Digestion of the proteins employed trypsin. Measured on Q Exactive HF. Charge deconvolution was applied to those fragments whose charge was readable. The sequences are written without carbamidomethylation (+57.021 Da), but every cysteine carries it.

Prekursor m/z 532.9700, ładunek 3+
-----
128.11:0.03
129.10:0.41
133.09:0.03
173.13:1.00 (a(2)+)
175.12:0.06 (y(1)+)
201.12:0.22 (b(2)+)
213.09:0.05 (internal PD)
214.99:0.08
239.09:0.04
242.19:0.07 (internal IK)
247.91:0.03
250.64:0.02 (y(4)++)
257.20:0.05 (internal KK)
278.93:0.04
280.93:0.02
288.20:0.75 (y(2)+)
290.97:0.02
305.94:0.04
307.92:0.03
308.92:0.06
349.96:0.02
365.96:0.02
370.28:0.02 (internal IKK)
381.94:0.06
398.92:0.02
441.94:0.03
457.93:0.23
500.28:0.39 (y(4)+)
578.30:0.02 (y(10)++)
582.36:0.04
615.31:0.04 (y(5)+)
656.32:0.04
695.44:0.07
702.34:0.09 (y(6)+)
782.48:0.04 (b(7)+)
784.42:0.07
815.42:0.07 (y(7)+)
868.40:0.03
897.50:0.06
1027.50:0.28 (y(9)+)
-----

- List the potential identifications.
  SIIKKPDLSDPDLR - near certain, 99%

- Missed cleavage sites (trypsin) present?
  1 in total, after K4.

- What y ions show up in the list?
  y1, y2, y4, y5, y6, y7, y9 and y10.

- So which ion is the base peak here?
  m/z 173.13 is due to a(2)+, that is, the first 2 residues (SI), charge 1+, minus CO.